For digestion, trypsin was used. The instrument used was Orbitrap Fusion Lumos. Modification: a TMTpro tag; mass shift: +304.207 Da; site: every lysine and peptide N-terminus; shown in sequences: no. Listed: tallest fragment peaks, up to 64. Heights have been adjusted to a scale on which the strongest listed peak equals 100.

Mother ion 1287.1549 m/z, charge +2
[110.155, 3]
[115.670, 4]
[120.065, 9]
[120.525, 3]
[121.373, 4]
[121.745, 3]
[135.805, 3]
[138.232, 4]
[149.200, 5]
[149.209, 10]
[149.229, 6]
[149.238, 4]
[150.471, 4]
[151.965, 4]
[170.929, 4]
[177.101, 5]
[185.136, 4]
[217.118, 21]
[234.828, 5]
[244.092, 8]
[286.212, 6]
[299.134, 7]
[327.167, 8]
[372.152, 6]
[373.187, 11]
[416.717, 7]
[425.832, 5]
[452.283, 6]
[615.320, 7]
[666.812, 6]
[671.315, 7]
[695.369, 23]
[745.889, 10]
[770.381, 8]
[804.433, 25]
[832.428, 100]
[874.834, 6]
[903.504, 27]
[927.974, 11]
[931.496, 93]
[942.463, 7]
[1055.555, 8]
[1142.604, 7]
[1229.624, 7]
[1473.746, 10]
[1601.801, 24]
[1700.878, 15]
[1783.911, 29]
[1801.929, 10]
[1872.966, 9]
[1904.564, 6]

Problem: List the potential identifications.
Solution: FGGEHVPNSPFQVTALAGDQPT
Certainty: 99%
Alternatives: none

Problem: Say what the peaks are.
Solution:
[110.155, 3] ?
[115.670, 4] ?
[120.065, 9] y1+
[120.525, 3] ?
[121.373, 4] ?
[121.745, 3] ?
[135.805, 3] ?
[138.232, 4] ?
[149.200, 5] ?
[149.209, 10] ?
[149.229, 6] ?
[149.238, 4] ?
[150.471, 4] ?
[151.965, 4] ?
[170.929, 4] ?
[177.101, 5] ?
[185.136, 4] ?
[217.118, 21] y2+
[234.828, 5] ?
[244.092, 8] int(DQ)
[286.212, 6] ?
[299.134, 7] int(PNS)
[327.167, 8] y3-H2O+
[372.152, 6] int(AGDQ)
[373.187, 11] int(PFQ)
[416.717, 7] ?
[425.832, 5] ?
[452.283, 6] b1+
[615.320, 7] ?
[666.812, 6] ?
[671.315, 7] int(PNSPFQ)
[695.369, 23] b4+
[745.889, 10] ?
[770.381, 8] ?
[804.433, 25] a5+
[832.428, 100] b5+
[874.834, 6] ?
[903.504, 27] a6+
[927.974, 11] b15-H2O++
[931.496, 93] b6+
[942.463, 7] ?
[1055.555, 8] ?
[1142.604, 7] ?
[1229.624, 7] b9+
[1473.746, 10] b11+
[1601.801, 24] b12+
[1700.878, 15] b13+
[1783.911, 29] b14-H2O+
[1801.929, 10] b14+
[1872.966, 9] b15+
[1904.564, 6] ?

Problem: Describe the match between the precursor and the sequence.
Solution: The expected m/z is 1287.1514, making the error +2.7 ppm.

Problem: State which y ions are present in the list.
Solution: y1 and y2.

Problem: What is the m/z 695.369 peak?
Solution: m/z 695.369 = b4+; the first 4 residues (FGGE), charge 1+.